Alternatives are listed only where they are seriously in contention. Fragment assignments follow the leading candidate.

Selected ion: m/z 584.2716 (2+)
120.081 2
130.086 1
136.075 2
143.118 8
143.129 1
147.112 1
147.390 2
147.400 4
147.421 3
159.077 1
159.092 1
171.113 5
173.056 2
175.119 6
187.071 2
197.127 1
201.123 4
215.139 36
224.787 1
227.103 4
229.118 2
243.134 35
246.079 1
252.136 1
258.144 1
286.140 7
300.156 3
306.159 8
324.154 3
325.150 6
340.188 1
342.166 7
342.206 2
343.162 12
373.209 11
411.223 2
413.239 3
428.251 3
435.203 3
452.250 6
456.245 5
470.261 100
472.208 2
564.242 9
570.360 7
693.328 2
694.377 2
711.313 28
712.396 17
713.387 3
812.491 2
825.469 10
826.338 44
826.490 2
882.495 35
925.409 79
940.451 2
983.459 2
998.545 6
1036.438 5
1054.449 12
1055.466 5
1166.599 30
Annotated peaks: 175.119 [y1], 306.159 [y2], 435.203 [y3], 564.242 [y4], 711.313 [y5], 826.338 [y6], 925.409 [y7], 1054.449 [y8], 243.134 [b2], 342.206 [b3], 1036.438 [y8-H2O], 215.139 [a2], 201.123 [EV-CO internal], 229.118 [EV internal], 120.081 [immonium F]
Peptide call: LEVDFEEMR
Estimated probability: 99%
Modifications: none
Theoretical neutral mass: 1166.5278 Da
Precursor error: +0.7 ppm
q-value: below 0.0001
Measured neutral mass: 1166.529 Da

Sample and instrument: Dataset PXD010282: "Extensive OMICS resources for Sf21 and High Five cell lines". Species listed for the study: Spodoptera frugiperda and Trichoplusia ni. Protease for the digest: trypsin. Fragment m/z values are singly charged equivalents where a charge could be assigned, and as recorded otherwise.